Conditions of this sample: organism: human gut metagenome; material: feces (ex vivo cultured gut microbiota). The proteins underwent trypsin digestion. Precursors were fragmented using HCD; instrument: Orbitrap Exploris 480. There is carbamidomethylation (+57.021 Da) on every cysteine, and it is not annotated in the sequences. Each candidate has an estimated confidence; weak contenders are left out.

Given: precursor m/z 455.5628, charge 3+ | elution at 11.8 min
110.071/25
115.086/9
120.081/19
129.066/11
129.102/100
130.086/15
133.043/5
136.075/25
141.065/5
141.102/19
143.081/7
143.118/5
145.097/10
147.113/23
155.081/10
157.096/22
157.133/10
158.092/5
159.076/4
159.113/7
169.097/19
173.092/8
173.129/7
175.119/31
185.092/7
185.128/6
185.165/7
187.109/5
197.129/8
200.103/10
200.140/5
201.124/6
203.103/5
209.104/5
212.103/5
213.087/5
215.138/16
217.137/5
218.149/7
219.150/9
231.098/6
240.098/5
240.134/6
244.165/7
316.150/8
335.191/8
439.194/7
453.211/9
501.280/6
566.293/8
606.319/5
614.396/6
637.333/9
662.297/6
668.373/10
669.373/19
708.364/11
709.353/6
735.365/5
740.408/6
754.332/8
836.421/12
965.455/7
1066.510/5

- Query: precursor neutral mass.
  From (m/z − 1.00728) × 3 we get 1363.667 Da.

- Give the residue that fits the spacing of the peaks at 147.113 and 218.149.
  The peaks are 71.036 apart, matching alanine (A) with residue mass 71.037.

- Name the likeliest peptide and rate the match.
  VGAATETEMKEAK (0.99)

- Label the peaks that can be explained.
  a2	129.102
y1-NH3	130.086
y1	147.113
b2	157.096
int GAA	200.103
a3	200.140
y2-NH3	201.124
y2	218.149
y5	606.319
y6	735.365
y7	836.421
y8	965.455
y9	1066.510

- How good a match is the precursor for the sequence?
  Calculation gives m/z 455.5624, hence an error of +0.9 ppm.

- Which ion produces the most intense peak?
  The peak at m/z 129.102 is assigned to a2, which represents the first 2 residues (VG), charge 1+, minus CO.